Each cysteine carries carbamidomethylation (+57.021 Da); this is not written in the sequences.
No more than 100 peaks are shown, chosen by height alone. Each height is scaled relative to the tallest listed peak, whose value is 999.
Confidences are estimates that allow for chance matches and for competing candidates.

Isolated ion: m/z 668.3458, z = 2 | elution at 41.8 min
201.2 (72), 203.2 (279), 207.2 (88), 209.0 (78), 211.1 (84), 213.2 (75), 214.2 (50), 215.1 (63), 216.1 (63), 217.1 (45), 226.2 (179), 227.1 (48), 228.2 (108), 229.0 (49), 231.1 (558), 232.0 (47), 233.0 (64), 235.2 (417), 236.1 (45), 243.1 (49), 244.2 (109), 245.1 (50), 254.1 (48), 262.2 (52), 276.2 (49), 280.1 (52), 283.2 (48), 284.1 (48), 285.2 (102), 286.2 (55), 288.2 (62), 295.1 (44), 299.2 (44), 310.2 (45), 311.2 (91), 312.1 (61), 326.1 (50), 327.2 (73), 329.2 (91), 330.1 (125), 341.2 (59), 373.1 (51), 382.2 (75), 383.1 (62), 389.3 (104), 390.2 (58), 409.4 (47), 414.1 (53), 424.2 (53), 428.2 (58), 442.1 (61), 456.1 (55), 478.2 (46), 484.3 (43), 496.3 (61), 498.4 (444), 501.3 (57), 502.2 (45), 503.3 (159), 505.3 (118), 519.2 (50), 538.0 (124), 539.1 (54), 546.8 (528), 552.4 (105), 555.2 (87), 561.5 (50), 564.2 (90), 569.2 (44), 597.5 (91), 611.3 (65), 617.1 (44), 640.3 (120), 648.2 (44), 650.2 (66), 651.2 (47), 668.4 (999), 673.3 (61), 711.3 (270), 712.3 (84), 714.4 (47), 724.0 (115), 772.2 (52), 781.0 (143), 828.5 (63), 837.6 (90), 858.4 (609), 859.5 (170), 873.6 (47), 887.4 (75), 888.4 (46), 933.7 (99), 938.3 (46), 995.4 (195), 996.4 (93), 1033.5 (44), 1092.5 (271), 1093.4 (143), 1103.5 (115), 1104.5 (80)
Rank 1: DKPHFFFLER
Assignment confidence: 0.99
Alternative assignments: none
Intensity explained: 30%; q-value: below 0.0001; Organism: Bacillus subtilis
Fragment assignments: 858.4 y6+ | 546.8 y8++ | 498.4 y7++ | 1092.5 y8+ | 711.3 y5+ | 995.4 y7+ | 226.2 b2-H2O+ | 859.5 y6+ isotope | 1093.4 y8+ isotope | 244.2 b2+ | 996.4 y7+ isotope | 564.2 y4+ | 712.3 y5+ isotope | 341.2 b3+ | 772.2 b6+ | 478.2 b4+

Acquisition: The analysed material came from Bacillus subtilis subsp. subtilis NCIB 3610 = ATCC 6051 = DSM 10. Sample details: strain: NCIB 3610; material: pellicle biofilm cells; time: 28 h. Peptides were produced with trypsin as the protease. How were the ions fragmented? By HCD. Fragments were measured at unit resolution, so match them within 0.5 m/z.